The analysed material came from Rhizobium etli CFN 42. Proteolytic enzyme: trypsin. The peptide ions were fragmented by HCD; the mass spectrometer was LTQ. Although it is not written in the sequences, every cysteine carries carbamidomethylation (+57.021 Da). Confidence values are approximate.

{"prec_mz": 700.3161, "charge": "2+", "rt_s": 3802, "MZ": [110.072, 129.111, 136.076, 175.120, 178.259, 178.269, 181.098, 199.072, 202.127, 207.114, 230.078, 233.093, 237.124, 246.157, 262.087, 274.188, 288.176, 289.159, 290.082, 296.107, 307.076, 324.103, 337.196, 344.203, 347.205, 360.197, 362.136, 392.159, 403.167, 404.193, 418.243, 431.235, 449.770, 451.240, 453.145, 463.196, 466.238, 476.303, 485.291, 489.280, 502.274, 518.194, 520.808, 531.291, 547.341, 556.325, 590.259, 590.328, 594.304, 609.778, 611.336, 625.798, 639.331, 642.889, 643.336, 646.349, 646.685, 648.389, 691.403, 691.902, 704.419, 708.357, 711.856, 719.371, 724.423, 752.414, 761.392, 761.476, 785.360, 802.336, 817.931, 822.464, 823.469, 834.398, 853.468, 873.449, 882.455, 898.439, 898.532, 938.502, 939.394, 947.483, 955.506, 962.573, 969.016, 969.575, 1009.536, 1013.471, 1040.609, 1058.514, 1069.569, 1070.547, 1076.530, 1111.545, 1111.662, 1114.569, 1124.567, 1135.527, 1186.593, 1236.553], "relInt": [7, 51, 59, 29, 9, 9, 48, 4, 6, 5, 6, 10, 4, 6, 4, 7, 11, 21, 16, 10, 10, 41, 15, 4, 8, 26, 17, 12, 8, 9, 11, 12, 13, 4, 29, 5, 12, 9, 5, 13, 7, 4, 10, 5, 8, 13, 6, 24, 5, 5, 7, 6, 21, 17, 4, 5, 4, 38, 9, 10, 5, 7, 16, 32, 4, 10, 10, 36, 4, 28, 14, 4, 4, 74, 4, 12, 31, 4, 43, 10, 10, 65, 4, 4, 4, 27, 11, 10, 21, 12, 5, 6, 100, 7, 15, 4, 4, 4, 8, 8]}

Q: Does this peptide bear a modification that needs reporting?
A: No reportable modification.

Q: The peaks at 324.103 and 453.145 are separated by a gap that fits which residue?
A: The gap amounts to 129.042; the matching residue is glutamate (E) at residue mass 129.043.

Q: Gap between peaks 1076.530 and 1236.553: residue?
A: Observed 160.023, residue mass 160.031, matched to cysteine (C) with carbamidomethylation.

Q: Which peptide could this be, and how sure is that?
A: YCELDETAATAR
Confidence: 0.99
Alternative assignments: none close

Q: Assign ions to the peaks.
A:
1076.53 y10
834.40 y8
947.48 y9
136.08 imm Y
324.10 b2
719.37 y7
453.15 b3
175.12 y1
590.33 y6
489.28 y5
1058.51 y10-H2O
418.24 y4
296.11 a2
1236.55 y11
403.17 int. CEL
347.21 y3
246.16 y2
609.78 y11-H2O²⁺
518.19 int. CELD

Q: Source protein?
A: Hypothetical conserved protein (RHE_CH01183, Q2KAZ8), residues 112 to 123.